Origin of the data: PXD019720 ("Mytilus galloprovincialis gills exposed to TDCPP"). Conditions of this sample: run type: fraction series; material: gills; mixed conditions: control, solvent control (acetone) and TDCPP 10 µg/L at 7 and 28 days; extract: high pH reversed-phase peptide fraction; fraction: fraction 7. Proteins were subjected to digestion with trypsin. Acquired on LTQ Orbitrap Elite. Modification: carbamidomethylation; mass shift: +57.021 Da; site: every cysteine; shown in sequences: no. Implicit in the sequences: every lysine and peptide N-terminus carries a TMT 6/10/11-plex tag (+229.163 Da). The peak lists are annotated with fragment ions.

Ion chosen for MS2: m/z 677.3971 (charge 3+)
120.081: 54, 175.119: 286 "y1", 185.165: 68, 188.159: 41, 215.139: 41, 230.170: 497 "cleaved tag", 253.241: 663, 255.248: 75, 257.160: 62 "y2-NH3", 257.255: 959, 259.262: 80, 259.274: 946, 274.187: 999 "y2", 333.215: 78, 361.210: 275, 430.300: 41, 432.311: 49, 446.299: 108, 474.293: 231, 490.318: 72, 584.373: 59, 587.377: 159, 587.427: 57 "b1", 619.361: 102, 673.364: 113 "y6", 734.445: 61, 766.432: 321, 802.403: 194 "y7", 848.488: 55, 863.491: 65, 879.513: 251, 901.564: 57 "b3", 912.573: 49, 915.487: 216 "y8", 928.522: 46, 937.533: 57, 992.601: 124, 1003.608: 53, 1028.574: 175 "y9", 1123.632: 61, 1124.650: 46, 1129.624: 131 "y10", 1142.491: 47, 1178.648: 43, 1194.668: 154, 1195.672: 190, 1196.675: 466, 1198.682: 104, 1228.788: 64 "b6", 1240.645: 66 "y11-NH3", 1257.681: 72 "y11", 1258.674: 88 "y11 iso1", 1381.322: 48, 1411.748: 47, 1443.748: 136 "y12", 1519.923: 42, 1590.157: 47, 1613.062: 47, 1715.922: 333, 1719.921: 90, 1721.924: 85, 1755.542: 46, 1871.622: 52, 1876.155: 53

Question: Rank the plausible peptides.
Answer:
  KWQTLIEANVDVR, 0.99
Probable second peptide in the scan: MIIFEGGK (2+), giving 474.293: b2, 490.318: y3, 587.377: b3, 619.361: y4, 734.445: b4, 766.432: y5, 863.491: b5, 879.513: y6, 992.601: y7